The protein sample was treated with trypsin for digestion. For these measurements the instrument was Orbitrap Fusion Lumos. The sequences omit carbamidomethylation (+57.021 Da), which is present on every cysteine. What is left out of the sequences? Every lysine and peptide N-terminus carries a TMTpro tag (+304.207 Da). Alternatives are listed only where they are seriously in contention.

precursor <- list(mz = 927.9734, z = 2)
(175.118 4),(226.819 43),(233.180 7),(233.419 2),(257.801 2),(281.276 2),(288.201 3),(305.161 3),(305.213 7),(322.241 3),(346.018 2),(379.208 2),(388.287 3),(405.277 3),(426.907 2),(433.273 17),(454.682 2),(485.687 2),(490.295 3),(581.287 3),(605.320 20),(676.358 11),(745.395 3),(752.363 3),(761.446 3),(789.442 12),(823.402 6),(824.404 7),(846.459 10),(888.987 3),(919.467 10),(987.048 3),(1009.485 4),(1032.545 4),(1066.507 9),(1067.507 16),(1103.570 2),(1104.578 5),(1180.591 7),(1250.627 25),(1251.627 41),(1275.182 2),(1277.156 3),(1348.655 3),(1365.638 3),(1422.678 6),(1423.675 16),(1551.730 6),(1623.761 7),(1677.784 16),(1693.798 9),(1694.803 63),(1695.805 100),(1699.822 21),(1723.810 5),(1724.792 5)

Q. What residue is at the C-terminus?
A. Arginine (R)

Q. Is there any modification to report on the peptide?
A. Yes, this peptide carries deamidation on N3.

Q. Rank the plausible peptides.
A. QGN[+0.9840]ALGWATAGGSGFR
Confidence: confident

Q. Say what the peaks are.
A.
- 175.12: y1
- 305.16: y2-NH3
- 305.21: cleaved tag
- 379.21: y3
- 405.28: a1
- 433.27: b1
- 490.30: b2
- 581.29: y12-H2O++
- 605.32: b3
- 676.36: b4
- 752.36: y8
- 761.45: a5
- 789.44: b5
- 823.40: y9
- 846.46: b6
- 919.47: precursor-NH3++
- 1009.49: y10
- 1032.55: b7
- 1066.51: y11
- 1103.57: b8
- 1250.63: y13
- 1422.68: y15

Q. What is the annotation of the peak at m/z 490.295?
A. The peak at m/z 490.295 comes from b2, that is, the first 2 residues (QG), charge 1+.

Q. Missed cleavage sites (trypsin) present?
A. Zero.

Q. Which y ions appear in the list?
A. y1, y3, y8, y9, y10, y11, y13 and y15.